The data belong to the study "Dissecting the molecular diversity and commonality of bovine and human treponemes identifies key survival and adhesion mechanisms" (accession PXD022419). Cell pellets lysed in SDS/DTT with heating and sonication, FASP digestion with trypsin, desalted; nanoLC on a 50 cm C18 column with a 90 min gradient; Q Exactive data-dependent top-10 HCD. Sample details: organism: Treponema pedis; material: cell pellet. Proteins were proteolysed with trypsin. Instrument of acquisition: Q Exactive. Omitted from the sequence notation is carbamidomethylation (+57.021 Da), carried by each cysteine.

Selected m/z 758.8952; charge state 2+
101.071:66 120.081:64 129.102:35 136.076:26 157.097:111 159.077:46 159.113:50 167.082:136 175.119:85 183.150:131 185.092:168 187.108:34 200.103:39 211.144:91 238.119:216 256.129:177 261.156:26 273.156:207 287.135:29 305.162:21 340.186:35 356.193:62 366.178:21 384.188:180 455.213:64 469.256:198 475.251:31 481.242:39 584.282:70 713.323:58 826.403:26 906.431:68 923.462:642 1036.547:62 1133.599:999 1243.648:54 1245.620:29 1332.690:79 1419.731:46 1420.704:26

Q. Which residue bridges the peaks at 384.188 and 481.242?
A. Peak-to-peak difference 97.054; matches proline (P), residue mass 97.053.

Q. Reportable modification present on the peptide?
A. No, none to report.

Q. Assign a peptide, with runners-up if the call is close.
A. PSAQPIPLEDFFR, 99%

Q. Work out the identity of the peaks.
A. 1133.599 is y9, 923.462 is y7, 238.119 is b3-H2O, 469.256 is y3, 384.188 is b4, 256.129 is b3, 185.092 is b2, 167.082 is b2-H2O, 183.150 is int(PI-CO), 157.097 is a2, 211.144 is int(PI), 175.119 is y1, 1332.690 is y11, 584.282 is y4, 906.431 is y7-NH3, 101.071 is imm. Q, 120.081 is imm. F, 455.213 is int(PLED), 1036.547 is y8, 356.193 is a4, 713.323 is y5, 1243.648 is y10-H2O, 159.077 is int(SA), 1419.731 is y12, 481.242 is b5, 200.103 is int(AQ), 340.186 is int(PLE), 287.135 is int(SAQ), 826.403 is y6, 366.178 is b4-H2O, 305.162 is y2-NH3

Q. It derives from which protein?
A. Peptidase S9 prolyl oligopeptidase active sitedomain-containing protein (TPE_2272, S6A4T1, Treponema pedis), residues 29 to 41.

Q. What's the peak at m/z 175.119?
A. The signal at m/z 175.119 is annotated y1: the last residue (R), charge 1+.

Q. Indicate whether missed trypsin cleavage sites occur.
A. No.